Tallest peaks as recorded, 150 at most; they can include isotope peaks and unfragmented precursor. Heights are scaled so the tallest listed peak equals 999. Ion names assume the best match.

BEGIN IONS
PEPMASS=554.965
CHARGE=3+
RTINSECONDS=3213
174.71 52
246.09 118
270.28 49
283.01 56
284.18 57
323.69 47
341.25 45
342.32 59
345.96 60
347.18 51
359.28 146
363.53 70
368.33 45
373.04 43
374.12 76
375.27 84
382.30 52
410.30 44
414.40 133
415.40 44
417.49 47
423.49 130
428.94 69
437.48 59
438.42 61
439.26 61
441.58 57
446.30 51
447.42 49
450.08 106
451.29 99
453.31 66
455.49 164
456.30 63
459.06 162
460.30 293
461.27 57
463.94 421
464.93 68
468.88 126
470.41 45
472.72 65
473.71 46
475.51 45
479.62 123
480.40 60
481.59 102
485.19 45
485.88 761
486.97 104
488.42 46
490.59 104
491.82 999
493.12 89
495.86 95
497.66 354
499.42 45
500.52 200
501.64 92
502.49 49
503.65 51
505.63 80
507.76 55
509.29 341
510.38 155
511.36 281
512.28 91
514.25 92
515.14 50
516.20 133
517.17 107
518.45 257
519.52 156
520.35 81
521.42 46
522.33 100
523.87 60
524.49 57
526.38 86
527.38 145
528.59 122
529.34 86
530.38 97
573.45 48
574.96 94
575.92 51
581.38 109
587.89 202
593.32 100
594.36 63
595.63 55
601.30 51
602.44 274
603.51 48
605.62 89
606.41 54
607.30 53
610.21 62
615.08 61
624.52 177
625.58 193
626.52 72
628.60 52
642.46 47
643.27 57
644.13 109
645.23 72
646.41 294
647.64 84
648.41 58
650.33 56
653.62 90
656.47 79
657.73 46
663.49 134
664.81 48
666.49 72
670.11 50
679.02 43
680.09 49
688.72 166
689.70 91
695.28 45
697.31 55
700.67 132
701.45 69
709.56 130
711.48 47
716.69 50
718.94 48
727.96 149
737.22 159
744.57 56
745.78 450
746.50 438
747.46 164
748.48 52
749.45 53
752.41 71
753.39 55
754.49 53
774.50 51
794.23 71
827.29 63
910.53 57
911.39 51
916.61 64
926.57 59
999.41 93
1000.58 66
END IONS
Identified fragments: y14^2 at 745.78, b10^2 at 509.29, y6 at 646.41, y4 at 460.30, b12^2 at 602.44, y7 at 747.46, y3 at 359.28, b14^2 at 709.56, y2 at 246.09, y5-H2O at 529.34, y4 iso1 at 461.27, y8 at 910.53, y7 iso1 at 748.48
Interpretation: ATPGQVAQYTVSTLAR
Confidence: 0.99
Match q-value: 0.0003
From protein: Fructose-bisphosphate aldolase (TCDM_01107, V5DRF2)
Protein's organism: Trypanosoma cruzi

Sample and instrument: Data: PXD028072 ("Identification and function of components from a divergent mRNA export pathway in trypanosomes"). Sample from Trypanosoma cruzi Dm28c. Experimental condition: strain: Dm28c; treatment: pull-down bait TcSub2. Cleaved with trypsin. The instrument in this experiment was LTQ Orbitrap XL ETD. Expect fragment mass errors of up to 0.5 m/z.